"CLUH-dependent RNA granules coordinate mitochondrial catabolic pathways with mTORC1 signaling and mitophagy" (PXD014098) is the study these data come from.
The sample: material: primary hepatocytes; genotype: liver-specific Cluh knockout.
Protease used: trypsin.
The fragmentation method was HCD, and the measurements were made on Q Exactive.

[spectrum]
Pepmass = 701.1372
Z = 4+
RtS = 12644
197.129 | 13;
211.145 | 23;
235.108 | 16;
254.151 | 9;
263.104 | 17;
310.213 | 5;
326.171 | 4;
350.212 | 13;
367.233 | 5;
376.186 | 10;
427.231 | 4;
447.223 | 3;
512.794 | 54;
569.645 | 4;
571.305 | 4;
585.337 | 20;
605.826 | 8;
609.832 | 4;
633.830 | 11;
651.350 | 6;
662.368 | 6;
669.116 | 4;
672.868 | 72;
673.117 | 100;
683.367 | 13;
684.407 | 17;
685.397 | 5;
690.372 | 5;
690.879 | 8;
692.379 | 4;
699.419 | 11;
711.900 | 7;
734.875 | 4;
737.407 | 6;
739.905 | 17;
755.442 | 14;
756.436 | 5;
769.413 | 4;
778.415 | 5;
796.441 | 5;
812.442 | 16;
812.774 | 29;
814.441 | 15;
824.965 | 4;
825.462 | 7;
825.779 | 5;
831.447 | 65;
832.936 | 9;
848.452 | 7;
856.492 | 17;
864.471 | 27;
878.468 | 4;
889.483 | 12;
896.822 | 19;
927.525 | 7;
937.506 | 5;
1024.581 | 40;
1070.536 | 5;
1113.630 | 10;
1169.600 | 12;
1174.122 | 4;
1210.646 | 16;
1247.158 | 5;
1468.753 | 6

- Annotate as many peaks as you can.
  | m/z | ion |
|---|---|
| 699.419 | y6 |
| 350.212 | y6^2 |
| 814.441 | y7 |
| 927.525 | y8 |
| 1024.581 | y9 |
| 512.794 | y9^2 |
| 1210.646 | y11 |
| 605.826 | y11^2 |
| 662.368 | y12^2 |
| 711.900 | y13^2 |
| 769.413 | y14^2 |
| 812.442 | y22^3 |
| 831.447 | y23^3 |
| 896.822 | y25^3 |
| 672.868 | y25^4 |
| 211.145 | b2 |
| 310.213 | b3 |
| 367.233 | b4 |
| 690.372 | b13^2 |
| 739.905 | b14^2 |
| 796.441 | b15^2 |
| 824.965 | b16^2 |
| 889.483 | b17^2 |
| 197.129 | int PV |
| 254.151 | int PVG |
| 326.171 | int PID |
| 673.117 | y25^4 iso1 |
| 690.879 | b13^2 iso1 |
| 812.774 | y22^3 iso1 |
| 825.462 | b16^2 iso1 |

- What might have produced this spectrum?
  IPVGPETLGRIMN[+0.9840]VIGEPIDERGPIK [0.98]